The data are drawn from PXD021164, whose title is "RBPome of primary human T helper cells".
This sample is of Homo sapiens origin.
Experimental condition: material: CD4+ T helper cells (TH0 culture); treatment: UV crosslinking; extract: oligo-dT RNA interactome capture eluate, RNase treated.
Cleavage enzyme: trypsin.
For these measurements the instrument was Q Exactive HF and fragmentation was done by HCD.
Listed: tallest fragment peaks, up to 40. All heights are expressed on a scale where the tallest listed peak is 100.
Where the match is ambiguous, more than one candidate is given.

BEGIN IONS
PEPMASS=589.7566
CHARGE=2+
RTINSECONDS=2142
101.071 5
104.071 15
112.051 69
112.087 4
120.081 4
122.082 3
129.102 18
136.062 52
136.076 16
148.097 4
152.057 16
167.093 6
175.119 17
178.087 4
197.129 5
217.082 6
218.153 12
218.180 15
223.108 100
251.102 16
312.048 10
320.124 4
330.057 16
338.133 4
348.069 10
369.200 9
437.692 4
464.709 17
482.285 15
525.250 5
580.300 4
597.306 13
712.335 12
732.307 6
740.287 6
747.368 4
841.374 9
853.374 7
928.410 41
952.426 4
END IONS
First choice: SYSEDDIH[Carbamidomethyl]R [strong, 90%]
Molecular formula: C48H71N15O20; Calculated mass: 1177.5000 Da; Matched intensity: 48%; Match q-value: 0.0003; Measured neutral mass: 1177.499 Da
Fragment matches: imm. R-NH3 at 112.087; imm. Y at 136.076; y1 at 175.119; SE internal at 217.082; a2 at 223.108; b2 at 251.102; b3-H2O at 320.124; b3 at 338.133; y2 at 369.200; y7 2+ at 464.709; y3 at 482.285; y4 at 597.306; y5 at 712.335; y6 at 841.374; y7 at 928.410